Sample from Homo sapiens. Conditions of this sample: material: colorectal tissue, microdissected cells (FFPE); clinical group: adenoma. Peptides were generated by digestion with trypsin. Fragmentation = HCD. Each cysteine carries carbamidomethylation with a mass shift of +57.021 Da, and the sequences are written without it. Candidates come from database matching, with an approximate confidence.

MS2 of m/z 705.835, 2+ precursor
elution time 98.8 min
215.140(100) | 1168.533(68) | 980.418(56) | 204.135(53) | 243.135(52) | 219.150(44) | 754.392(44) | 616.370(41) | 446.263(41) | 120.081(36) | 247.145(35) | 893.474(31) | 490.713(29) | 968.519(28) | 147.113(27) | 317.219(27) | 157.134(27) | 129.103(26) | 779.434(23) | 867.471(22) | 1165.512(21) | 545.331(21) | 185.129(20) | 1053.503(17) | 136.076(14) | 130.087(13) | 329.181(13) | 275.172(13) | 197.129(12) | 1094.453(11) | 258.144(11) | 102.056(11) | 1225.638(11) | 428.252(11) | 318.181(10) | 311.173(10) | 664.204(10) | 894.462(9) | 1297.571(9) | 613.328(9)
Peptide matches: {"LEN[+0.9840]CNYAVELGK": 0.70, "IEN[+0.9840]CNYAVELGK": 0.25}
These differ only by I and L, which have the same mass.
Ion assignments under the best match:
215.14 a2
1168.53 y10
204.14 y2
243.14 b2
616.37 y6
446.26 y4
893.47 y8
147.11 y1
317.22 y3
129.10 y1-H2O
779.43 y7
545.33 y5
1053.50 y9
136.08 Imm-Y
130.09 y1-NH3
1094.45 b9
102.06 Imm-E
428.25 y4-H2O
1297.57 y11